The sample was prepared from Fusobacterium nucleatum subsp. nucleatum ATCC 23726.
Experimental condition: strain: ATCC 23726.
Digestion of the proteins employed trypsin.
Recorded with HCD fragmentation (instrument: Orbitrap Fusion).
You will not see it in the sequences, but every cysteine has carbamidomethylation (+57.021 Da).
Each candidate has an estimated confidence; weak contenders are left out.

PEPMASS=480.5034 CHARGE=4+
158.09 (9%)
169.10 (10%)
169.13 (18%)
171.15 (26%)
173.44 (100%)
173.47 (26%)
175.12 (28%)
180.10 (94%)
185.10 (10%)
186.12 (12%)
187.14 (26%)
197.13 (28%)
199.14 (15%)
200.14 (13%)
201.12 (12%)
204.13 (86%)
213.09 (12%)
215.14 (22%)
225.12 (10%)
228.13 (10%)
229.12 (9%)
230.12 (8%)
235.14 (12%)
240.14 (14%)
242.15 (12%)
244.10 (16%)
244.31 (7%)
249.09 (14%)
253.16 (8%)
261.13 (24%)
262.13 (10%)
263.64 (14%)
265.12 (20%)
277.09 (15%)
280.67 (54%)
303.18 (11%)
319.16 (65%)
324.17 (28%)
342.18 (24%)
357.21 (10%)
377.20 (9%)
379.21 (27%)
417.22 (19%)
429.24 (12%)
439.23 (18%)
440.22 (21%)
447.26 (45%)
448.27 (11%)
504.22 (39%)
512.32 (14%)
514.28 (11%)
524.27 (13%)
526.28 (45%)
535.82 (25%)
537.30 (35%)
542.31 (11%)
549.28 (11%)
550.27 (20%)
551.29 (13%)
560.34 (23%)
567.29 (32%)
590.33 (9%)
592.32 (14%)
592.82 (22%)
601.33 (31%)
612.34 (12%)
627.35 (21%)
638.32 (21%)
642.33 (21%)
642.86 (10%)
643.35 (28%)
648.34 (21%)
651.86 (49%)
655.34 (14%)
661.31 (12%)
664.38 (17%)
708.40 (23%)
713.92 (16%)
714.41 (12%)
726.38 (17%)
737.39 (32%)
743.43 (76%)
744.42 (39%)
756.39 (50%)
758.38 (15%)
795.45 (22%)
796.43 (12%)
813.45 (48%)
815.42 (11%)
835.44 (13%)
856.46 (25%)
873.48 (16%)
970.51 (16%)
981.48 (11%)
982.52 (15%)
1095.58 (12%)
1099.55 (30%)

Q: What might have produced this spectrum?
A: IM(+15.99)ENLTQIREDIKN(+0.98)GK
Estimated probability: 0.99
Runners-up: none

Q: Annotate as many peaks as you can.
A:
- 204.13: y2
- 319.16: y3
- 447.26: y4
- 560.34: y5
- 280.67: y5++
- 537.30: y9++
- 601.33: y10++
- 651.86: y11++
- 708.40: y12++
- 261.13: b2
- 504.22: b4
- 186.12: y2-H2O
- 592.32: y10-H2O++
- 592.82: y10-NH3++
- 642.86: y11-H2O++
- 643.35: y11-NH3++
- 197.13: b2-CH4SO
- 440.22: b4-CH4SO

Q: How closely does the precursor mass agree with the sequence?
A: Theory gives m/z 480.5030; the error is then +0.8 ppm.